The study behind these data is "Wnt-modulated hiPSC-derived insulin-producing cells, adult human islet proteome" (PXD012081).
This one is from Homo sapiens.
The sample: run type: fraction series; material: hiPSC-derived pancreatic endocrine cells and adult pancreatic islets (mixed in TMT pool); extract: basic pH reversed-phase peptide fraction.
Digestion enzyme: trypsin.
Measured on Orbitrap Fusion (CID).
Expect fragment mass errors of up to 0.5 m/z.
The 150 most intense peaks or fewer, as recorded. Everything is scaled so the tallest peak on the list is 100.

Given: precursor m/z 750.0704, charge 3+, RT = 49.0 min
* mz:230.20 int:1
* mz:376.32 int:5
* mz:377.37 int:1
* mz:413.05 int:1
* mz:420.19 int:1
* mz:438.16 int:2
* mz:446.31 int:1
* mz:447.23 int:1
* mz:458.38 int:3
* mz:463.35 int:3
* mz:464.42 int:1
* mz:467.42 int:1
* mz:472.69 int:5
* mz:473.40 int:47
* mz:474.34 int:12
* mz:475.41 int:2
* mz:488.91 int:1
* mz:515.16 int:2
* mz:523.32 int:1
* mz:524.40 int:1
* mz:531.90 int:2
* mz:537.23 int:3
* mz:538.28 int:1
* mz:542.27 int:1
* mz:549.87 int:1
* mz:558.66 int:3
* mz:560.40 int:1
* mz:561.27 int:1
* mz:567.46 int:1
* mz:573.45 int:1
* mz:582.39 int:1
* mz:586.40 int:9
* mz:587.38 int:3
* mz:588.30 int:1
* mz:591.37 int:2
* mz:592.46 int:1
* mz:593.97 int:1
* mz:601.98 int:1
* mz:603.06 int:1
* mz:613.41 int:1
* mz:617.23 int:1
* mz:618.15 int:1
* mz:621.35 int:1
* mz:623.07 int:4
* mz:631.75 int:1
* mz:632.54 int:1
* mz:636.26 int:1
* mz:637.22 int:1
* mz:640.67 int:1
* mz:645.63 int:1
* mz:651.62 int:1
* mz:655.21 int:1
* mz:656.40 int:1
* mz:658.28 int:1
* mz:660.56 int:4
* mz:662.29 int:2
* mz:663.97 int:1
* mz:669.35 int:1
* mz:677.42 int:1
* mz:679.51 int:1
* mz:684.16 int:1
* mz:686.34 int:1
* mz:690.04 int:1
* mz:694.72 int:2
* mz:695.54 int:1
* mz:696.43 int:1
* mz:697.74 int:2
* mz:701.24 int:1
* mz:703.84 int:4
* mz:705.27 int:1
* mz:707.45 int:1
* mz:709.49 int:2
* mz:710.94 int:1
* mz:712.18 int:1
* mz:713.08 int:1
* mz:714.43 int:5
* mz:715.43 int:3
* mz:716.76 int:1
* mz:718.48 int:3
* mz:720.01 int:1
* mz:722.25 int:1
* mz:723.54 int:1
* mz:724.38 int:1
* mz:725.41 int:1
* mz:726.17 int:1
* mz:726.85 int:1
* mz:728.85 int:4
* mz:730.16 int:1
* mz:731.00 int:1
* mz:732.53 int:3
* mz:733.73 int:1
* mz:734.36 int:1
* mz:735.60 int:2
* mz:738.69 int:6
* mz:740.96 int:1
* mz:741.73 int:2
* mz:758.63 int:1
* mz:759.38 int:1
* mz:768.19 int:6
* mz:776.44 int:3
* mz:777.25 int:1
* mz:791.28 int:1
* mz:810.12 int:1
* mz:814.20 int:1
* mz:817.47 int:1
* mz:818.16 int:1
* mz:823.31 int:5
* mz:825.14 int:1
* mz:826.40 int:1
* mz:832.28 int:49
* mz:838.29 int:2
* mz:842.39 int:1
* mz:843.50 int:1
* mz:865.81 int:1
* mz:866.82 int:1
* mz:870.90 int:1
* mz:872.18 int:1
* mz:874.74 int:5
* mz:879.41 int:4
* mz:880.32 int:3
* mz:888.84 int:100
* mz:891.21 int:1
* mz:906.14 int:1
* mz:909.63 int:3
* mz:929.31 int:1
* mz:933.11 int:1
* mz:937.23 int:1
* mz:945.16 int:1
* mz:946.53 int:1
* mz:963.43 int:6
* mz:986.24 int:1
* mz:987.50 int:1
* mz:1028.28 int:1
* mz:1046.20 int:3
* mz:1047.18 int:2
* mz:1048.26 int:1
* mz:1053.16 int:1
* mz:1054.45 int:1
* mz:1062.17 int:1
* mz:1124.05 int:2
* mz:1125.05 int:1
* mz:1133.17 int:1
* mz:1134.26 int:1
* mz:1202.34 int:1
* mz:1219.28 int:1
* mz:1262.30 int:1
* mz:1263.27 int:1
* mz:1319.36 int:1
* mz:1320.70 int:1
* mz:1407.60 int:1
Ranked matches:
* [TMT6plex]-HSQSYTLSEGSQQLPK[TMT6plex] - confident
PTMs: a TMT 6/10/11-plex tag on the N-terminus and a TMT 6/10/11-plex tag on K16
Chemical formula: C92[13C]8H160N24[15N]2O32
Theoretical neutral mass: 2247.1901 Da
Mass error: -0.3 ppm
Backbone bonds with an ion: 6 of 15
Precursor neutral mass: 2247.189 Da
Annotation:
* 376.32 = y(1)
* 377.37 = y(1) iso1
* 473.40 = y(2)
* 474.34 = y(2) iso1
* 586.40 = y(3)
* 587.38 = y(3) iso1
* 660.56 = b(10)²⁺
* 703.84 = b(11)²⁺
* 714.43 = y(4)
* 715.43 = y(4) iso1
* 832.28 = b(5) or b(13)²⁺
* 879.41 = b(14)-H2O²⁺
* 888.84 = b(14)²⁺